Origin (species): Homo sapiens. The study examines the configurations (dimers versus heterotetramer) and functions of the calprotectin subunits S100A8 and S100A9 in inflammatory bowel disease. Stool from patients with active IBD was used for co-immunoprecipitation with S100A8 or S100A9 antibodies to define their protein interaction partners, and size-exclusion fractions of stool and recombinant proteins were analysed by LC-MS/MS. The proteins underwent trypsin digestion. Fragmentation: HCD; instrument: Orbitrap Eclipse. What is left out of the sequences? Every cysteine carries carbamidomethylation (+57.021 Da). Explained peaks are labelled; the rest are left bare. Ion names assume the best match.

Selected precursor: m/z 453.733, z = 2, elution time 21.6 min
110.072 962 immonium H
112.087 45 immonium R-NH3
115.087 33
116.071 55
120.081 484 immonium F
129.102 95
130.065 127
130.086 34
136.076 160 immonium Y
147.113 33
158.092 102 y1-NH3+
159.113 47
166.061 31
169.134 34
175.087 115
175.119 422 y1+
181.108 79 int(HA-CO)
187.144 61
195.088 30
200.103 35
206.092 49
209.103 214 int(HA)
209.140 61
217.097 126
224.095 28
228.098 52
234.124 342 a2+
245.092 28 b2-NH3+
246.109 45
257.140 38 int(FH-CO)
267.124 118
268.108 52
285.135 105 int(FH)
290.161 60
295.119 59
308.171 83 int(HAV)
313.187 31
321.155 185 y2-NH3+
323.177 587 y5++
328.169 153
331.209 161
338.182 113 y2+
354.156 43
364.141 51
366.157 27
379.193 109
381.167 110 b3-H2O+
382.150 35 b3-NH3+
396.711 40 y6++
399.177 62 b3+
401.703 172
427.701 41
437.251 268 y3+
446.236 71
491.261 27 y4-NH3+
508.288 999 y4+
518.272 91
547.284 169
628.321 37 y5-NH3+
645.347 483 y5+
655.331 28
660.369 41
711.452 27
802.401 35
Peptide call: NFHAVYR
ID confidence: 99%
Other possibilities: none in contention
Modified residues: none | Theoretical neutral mass: 905.4508 Da | Cleavages seen: 6 of 6 | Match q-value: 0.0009 | Taxon: Homo sapiens | Order not fixed by the main ion series: none